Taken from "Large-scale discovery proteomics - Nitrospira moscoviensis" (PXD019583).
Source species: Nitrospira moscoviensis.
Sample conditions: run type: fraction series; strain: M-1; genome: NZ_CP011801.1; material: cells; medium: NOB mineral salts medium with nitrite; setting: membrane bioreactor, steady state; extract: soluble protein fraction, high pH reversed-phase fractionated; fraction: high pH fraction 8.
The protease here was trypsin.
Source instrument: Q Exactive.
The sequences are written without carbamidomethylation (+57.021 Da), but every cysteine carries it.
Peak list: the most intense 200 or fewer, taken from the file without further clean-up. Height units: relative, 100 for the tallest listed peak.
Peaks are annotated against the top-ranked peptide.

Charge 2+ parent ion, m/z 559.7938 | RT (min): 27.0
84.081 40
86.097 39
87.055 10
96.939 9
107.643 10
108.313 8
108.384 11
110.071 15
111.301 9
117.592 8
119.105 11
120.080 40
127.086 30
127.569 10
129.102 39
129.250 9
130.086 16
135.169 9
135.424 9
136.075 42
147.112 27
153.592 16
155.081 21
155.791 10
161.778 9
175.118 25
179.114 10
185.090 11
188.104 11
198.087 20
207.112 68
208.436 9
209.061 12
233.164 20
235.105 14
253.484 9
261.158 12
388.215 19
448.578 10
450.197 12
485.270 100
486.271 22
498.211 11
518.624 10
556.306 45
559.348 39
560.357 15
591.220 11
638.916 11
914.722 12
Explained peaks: 147.112 y1, 388.215 y4, 485.270 y5, 556.306 y6, 235.105 b2, 450.197 b4, 129.102 y1-H2O, 130.086 y1-NH3, 207.112 a2, 185.090 int. PS, 84.081 imm. K-NH3, 86.097 imm. L/I, 87.055 imm. N, 136.075 imm. Y, 486.271 y5 isotope
Ranking:
#1 AYNTIAPPSGK: 0.99
PTMs: none
Precursor error: -3.3 ppm
Explained intensity: 51%
Protein's organism: Nitrospira moscoviensis
Residues the ladder does not order: A1-Y2, N3-T4, P8-G10